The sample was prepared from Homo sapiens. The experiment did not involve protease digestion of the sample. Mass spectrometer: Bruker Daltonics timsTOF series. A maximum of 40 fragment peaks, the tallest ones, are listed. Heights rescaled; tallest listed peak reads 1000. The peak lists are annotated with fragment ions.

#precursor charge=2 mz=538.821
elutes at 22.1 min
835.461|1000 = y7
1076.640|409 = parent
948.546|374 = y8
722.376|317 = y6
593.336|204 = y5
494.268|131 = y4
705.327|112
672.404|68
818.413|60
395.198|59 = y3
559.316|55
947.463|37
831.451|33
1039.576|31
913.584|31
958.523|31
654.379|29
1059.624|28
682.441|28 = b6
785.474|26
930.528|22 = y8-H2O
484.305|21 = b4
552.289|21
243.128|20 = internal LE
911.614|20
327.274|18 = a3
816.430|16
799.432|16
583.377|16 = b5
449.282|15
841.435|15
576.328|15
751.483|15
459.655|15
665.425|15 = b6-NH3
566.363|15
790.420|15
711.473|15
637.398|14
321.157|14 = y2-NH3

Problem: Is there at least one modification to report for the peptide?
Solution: Modifications to report: none.

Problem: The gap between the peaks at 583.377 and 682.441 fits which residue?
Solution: It works out to 99.064, which fits valine (V) (residue mass 99.068).

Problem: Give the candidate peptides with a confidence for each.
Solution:
#1 KILEVVGRY	confident, 99%

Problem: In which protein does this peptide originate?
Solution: DNA mismatch repair protein Mlh1 (MLH1, P40692), residues 175 to 183.